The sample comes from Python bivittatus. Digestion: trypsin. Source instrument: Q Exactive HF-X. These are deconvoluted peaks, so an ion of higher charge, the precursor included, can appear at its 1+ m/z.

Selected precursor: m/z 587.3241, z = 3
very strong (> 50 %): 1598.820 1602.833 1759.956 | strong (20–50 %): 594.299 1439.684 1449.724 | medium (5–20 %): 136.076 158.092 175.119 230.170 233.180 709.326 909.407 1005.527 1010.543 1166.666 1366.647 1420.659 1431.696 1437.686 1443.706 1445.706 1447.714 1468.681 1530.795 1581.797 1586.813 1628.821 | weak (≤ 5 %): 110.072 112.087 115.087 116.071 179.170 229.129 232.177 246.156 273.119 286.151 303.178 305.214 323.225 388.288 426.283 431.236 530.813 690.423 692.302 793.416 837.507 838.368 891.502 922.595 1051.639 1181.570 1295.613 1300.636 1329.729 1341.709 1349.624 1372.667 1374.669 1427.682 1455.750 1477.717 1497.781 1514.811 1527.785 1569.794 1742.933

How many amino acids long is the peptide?
It contains 10 residues.

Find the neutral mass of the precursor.
Computed: 1758.950 Da. Method: (m/z − 1.00728) × 3.

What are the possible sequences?
[TMTpro]-NK[TMTpro]AEDYQGAR
Probability correct: 99%

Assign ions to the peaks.
175.119 y1; 246.156 y2; 303.178 y3; 431.236 y4; 594.299 y5; 709.326 y6; 838.368 y7; 909.407 y8; 1341.709 y9; 426.283 b2 2+; 922.595 b3; 1051.639 b4; 1166.666 b5; 1329.729 b6; 1514.811 b8; 158.092 y1-NH3; 229.129 y2-NH3; 286.151 y3-NH3; 692.302 y6-NH3; 1497.781 b8-NH3; 1759.956 p; 112.087 imm(R-NH3); 136.076 imm(Y); 305.214 intact tag